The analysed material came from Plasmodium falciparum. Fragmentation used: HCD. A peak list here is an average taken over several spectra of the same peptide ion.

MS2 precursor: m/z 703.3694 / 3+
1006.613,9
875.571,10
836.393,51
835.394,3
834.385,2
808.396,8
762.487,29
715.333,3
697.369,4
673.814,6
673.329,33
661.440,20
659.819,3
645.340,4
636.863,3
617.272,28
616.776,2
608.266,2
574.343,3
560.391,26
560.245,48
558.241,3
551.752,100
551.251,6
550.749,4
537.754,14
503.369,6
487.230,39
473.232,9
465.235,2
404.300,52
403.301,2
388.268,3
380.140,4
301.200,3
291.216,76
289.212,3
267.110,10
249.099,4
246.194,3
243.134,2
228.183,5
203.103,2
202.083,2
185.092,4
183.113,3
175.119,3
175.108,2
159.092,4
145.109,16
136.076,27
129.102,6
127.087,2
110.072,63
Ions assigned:
* 291.216 = y1
* 404.300 = y2
* 503.369 = y3
* 560.391 = y4
* 661.440 = y5
* 762.487 = y6
* 875.571 = y7
* 1006.613 = y8
* 636.863 = y10^2
* 560.245 = b4
* 673.329 = b5
* 836.393 = b6
* 487.230 = b7^2
* 551.752 = b8^2
* 617.272 = b9^2
* 673.814 = b10^2
* 608.266 = b9-18^2
* 715.333 = b11-18^2
* 645.340 = a5
* 808.396 = a6
* 697.369 = precursor-18^3
* 175.108 = internal TT-28
* 185.092 = internal TT-18
* 203.103 = internal TT
* 249.099 = internal HE-18
* 267.110 = internal HE
* 110.072 = imm(H)
* 136.076 = imm(Y)
* 145.109 = intact tag
Matches: {"[+144.1021]-EGNDLYHEMITTGVIK[+144.1021]": "high, 99%"}
Modifications: an iTRAQ 4-plex tag on the N-terminus and an iTRAQ 4-plex tag on K16 | Elemental formula: C87[13C]6H150N22[15N]2O29S | Theoretical neutral mass: 2107.0863 Da | Matched intensity: 88% | Bonds covered: 12 of 15